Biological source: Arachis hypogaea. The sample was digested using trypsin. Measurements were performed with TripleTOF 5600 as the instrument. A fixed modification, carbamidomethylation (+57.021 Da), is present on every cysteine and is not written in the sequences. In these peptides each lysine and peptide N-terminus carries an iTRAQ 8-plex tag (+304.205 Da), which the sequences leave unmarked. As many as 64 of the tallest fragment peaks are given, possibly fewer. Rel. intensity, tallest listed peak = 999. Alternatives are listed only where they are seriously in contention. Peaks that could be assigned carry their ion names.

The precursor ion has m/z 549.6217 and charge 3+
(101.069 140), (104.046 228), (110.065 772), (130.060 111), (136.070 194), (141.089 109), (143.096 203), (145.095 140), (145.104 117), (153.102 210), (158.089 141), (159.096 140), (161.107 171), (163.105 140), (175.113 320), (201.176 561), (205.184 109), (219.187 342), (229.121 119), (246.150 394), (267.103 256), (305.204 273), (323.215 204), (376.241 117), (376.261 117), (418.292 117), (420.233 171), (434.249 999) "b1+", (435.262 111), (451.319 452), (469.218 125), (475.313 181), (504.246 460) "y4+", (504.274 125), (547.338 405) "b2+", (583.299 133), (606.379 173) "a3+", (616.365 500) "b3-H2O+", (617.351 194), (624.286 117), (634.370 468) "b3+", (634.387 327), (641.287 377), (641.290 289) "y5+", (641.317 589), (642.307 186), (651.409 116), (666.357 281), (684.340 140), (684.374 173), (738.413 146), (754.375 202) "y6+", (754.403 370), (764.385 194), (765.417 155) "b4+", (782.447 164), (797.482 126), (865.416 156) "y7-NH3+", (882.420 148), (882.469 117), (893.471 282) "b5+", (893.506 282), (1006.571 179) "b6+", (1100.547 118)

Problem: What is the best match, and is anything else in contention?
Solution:
- ELSMQIHEEAR	99%

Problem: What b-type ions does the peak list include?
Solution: b1, b2, b3, b4, b5 and b6.

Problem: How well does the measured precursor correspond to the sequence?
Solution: m/z (calc) = 549.6206; error = +1.9 ppm.

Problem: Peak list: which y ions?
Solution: y4, y5 and y6.